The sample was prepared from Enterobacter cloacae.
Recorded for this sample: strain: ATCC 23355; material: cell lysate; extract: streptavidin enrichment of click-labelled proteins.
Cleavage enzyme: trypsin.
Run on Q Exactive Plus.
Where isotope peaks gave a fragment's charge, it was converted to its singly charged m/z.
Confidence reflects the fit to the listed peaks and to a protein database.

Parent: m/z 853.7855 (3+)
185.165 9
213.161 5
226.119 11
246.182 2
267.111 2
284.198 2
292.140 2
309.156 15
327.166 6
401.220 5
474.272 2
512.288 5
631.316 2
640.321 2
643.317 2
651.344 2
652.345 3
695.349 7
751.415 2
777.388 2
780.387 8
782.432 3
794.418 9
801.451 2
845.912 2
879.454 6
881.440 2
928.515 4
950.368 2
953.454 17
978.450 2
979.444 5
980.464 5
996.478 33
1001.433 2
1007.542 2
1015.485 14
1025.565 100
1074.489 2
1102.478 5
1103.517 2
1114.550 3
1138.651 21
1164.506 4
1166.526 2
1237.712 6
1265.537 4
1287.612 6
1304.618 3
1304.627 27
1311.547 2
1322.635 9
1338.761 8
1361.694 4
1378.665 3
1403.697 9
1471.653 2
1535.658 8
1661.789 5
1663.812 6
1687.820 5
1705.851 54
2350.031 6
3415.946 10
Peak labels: internal IV-CO 185.165 | internal IV 213.161 | internal PQ 226.119 | y2 246.182 | internal HE 267.111 | b2-NH3 292.140 | internal PQT-H2O 309.156 | internal PQT 327.166 | y4 512.288 | internal PTTTLH 651.344 | b6 695.349 | b7-NH3 777.388 | b7 794.418 | b8 881.440 | y8 928.515 | b9-NH3 979.444 | b9 996.478 | y9 1025.565 | y10 1138.651 | y11 1237.712 | b12-H2O 1304.627 | b12 1322.635 | y12 1338.761 | b13-H2O 1403.697
Top candidate: K[Carbamyl]HESGIVSDPQTVLPTTTLHEVK (likely, 65%); else [Carbamyl]-KHESGIVSDPQTVLPTTTLHEVK (long shot, 25%)
The site of the modification is ambiguous.
Protein's organism: Enterobacter cloacae | Observed mass: 2558.335 Da